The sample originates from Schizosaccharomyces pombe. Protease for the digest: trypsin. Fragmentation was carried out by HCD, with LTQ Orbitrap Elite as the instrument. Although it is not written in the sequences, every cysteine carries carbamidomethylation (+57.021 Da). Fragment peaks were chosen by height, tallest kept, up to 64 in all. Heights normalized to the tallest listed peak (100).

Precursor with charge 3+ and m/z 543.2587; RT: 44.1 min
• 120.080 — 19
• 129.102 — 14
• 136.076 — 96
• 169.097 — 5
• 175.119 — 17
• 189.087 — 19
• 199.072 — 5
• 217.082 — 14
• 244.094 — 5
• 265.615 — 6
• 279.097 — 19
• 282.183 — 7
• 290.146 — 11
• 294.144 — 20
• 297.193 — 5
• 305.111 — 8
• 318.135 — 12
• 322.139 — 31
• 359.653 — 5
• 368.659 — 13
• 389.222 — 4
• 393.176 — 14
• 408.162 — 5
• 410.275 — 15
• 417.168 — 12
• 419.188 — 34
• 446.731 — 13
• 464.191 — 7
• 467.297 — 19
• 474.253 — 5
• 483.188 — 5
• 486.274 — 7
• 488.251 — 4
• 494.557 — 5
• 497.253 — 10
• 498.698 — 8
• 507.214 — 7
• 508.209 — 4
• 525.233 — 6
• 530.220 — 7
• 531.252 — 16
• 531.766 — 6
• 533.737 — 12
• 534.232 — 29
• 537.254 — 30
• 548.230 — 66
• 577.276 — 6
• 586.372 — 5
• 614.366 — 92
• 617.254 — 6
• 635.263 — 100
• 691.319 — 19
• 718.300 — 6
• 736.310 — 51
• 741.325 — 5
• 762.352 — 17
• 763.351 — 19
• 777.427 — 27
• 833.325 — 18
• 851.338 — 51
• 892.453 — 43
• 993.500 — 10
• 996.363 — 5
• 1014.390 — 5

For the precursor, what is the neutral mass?
First m/z − 1.00728, then × 3: 1626.754 Da.

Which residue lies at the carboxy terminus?
Arginine, R.

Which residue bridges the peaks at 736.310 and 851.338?
A gap of 115.028 fits aspartate (D), residue mass 115.027.

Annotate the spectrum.
175.119 [y1], 290.146 [y2], 419.188 [y3], 548.230 [y4], 635.263 [y5], 318.135 [y5++], 736.310 [y6], 368.659 [y6++], 851.338 [y7], 1014.390 [y8], 297.193 [b3], 410.275 [b4], 467.297 [b5], 614.366 [b6], 777.427 [b7], 389.222 [b7++], 892.453 [b8], 446.731 [b8++], 993.500 [b9], 497.253 [b9++], 530.220 [y4-H2O], 265.615 [y4-H2O++], 617.254 [y5-H2O], 718.300 [y6-H2O], 359.653 [y6-H2O++], 833.325 [y7-H2O], 417.168 [y7-H2O++], 498.698 [y8-H2O++], 741.325 [y13-H2O++], 488.251 [b9-H2O++], 531.766 [b10-H2O++], 586.372 [a6], 537.254 [parent-H2O+++], 169.097 [PA internal], 189.087 [TS internal], 199.072 [DT-H2O internal], 217.082 [DT internal], 279.097 [YD internal], 282.183 [PAI internal], 483.188 [GFYD internal], 486.274 [PAIGF internal], 120.080 [imm F], 136.076 [imm Y]

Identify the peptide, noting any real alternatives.
* KPAIGFYDTSEEDR (confidence 99%)